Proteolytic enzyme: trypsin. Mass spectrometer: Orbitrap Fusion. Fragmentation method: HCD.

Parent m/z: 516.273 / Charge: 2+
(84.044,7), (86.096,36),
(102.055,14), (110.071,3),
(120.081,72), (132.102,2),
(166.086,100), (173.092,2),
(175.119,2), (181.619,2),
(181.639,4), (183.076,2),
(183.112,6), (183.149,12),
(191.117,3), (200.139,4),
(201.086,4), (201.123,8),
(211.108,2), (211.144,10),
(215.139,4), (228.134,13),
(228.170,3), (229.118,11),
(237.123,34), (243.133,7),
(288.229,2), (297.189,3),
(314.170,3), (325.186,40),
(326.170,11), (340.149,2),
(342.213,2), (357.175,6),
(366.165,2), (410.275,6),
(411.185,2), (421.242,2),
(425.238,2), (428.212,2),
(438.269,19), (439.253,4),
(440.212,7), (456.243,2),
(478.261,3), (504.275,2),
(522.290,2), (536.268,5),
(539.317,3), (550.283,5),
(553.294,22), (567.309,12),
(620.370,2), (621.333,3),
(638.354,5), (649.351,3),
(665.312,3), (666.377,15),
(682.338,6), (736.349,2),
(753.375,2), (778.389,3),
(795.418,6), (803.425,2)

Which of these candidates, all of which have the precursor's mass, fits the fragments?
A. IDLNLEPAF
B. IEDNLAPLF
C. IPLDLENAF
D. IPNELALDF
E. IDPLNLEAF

Answer: E
The matched b and y ions number 6 for A, 3 for B, 5 for C, 5 for D and 10 for E.

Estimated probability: 0.99
Fragment matches: [(166.086, "y1"), (237.123, "y2"), (366.165, "y3"), (803.425, "y7"), (229.118, "b2"), (326.170, "b3"), (439.253, "b4"), (553.294, "b5"), (666.377, "b6"), (795.418, "b7"), (211.108, "b2-H2O"), (421.242, "b4-H2O"), (536.268, "b5-NH3"), (649.351, "b6-NH3"), (778.389, "b7-NH3"), (201.123, "a2"), (173.092, "int EA-CO"), (183.076, "int EA-H2O"), (183.149, "int PL-CO"), (200.139, "int LN-CO"), (201.086, "int EA"), (211.144, "int PL"), (215.139, "int LE-CO"), (228.134, "int LN"), (243.133, "int LE"), (314.170, "int LEA"), (325.186, "int PLN"), (357.175, "int NLE"), (428.212, "int NLEA"), (438.269, "int PLNL"), (440.212, "int DPLN"), (567.309, "int PLNLE"), (84.044, "imm E-H2O"), (86.096, "imm L/I"), (102.055, "imm E"), (120.081, "imm F")]